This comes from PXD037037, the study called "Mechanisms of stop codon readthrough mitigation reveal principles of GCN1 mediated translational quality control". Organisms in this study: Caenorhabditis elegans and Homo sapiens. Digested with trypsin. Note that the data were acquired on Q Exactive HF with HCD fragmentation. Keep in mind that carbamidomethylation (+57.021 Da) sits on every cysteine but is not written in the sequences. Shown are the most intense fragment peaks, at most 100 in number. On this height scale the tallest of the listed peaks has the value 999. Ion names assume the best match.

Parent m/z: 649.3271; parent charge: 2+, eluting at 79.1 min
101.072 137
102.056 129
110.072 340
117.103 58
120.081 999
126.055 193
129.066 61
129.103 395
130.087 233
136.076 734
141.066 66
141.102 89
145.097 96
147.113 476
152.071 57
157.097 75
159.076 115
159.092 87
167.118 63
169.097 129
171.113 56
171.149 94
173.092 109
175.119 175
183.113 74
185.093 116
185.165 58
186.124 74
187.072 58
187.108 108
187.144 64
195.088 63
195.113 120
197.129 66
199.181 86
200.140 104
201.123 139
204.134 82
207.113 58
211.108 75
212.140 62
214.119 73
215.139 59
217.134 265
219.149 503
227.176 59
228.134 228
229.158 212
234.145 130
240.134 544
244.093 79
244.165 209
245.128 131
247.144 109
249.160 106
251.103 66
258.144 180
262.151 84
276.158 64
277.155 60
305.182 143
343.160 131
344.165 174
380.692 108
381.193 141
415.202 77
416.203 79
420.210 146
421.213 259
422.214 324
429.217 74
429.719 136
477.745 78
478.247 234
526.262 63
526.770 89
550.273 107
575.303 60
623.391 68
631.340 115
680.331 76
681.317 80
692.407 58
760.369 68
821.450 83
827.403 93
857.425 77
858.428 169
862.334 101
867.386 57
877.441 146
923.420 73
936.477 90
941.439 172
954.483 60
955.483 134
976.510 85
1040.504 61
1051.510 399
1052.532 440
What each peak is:
102.056  E immonium
120.081  F immonium
129.103  y1-H2O
130.087  y1-NH3
147.113  y1
219.149  a2
247.144  b2
258.144  y2-H2O
276.158  y2
344.165  b3-H2O
429.217  b7-H2O^2
526.262  y8^2
692.407  y5
821.450  y6
857.425  b7-H2O
936.477  y7
1051.510  y8
Putative peptide: FVDDEIRFEK [99%]
Molecular formula: C59H88N14O19
Monoisotopic mass: 1296.6350 Da
Precursor error: +3.6 ppm
Cleavages seen: 6 of 9
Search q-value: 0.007
Species: Caenorhabditis elegans
Residues whose order the peaks leave open: F1-V2, I6-F8